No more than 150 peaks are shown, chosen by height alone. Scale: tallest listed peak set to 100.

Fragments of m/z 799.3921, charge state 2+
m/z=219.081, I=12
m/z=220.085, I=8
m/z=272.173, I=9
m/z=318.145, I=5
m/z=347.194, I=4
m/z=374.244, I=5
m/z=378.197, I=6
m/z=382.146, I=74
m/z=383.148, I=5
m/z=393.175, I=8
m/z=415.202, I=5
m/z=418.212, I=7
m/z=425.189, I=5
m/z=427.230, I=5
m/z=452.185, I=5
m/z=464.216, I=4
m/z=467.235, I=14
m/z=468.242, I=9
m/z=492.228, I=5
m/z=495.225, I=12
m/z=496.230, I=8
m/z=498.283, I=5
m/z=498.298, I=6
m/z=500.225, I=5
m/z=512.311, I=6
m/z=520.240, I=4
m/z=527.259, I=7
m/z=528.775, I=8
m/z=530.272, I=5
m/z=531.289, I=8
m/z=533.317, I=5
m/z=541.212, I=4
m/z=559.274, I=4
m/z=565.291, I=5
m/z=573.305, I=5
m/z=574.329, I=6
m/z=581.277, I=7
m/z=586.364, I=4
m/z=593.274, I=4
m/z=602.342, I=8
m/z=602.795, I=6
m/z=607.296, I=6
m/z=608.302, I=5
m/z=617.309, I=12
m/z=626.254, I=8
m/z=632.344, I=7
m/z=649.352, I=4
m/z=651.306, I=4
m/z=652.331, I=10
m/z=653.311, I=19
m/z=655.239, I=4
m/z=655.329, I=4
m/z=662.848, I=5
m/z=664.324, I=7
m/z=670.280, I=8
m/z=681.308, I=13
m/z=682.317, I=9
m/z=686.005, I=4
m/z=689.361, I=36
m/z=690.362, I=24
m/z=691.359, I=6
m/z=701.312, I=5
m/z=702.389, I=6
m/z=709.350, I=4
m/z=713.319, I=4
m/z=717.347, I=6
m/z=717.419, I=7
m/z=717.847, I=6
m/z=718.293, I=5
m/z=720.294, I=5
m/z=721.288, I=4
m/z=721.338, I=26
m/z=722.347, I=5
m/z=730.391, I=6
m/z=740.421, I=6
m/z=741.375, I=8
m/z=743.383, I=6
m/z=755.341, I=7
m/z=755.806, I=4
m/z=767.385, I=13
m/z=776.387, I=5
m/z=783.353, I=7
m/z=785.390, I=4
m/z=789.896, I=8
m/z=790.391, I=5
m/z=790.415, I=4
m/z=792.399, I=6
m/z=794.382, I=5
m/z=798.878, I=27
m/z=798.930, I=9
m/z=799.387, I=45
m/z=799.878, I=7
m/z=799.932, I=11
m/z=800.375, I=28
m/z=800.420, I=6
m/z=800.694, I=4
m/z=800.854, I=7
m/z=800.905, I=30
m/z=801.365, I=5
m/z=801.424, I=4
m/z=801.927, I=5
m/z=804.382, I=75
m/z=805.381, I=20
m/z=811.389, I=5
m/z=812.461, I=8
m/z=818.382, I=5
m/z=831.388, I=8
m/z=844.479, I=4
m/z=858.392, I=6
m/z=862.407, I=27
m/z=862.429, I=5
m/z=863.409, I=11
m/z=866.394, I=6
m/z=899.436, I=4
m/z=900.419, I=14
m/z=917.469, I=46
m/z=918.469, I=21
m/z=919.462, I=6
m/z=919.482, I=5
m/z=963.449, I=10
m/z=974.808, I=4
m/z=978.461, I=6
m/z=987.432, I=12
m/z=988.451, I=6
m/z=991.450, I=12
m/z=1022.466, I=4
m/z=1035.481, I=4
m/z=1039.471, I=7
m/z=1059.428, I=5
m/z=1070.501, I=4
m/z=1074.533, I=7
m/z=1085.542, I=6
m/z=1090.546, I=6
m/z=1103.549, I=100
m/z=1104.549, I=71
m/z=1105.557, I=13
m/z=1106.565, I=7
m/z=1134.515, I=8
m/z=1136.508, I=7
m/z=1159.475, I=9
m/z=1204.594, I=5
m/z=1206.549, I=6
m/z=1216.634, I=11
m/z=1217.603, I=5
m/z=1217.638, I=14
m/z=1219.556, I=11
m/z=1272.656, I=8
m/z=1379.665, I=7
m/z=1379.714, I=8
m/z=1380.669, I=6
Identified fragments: 531.289 is y5, 632.344 is y6 +T, 689.361 is y7 +G, 804.382 is y8 +D, 917.469 is y9 +I, 1103.549 is y10 +W, 1216.634 is y11 +I, 1379.714 is y12 +Y, 219.081 is b2 +AM(ox), 382.146 is b3 +Y, 495.225 is b4 +I, 681.308 is b5 +W, 794.382 is b6 +I, 1085.542 is y10-H2O, 755.341 is y13-NH3 2+, 318.145 is b3-CH4SO, 617.309 is b5-CH4SO, 730.391 is b6-CH4SO, 776.387 is b6-H2O, 467.235 is a4, 653.311 is a5, 767.385 is parent-CH4SO 2+, 799.387 is parent 2+, 383.148 is b3 M+1, 468.242 is a4 M+1, 496.230 is b4 M+1, 682.317 is b5 M+1, 690.362 is y7 M+1, 805.381 is y8 M+1, 918.469 is y9 M+1, 1104.549 is y10 M+1, 1105.557 is y10 M+2, 1106.565 is y10 M+3, 1217.638 is y11 M+1
Matches:
#1 AM(ox)YIWIDGTGEGLR, probability 99%
Calculated mass: 1596.7606 Da | Precursor error: +5.6 ppm | Intensity explained: 48% | Backbone bonds with an ion: 8 of 13 | Species: Homo sapiens | Order taken from the database: A1-M2, G10-R14

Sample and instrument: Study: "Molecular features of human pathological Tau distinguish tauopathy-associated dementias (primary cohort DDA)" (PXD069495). The sample comes from Homo sapiens. Cortex homogenised, sarkosyl-insoluble fraction isolated by ultracentrifugation, FASP trypsin digestion with acrylamide alkylation, C18 desalting; nanoElute C18 90 min gradient on timsTOF Pro in DDA-PASEF mode. Experimental condition: material: cerebral cortex; clinical group: Alzheimer disease; extract: sarkosyl-insoluble fraction. The enzyme used for digestion was trypsin. Note that the instrument was timsTOF Pro.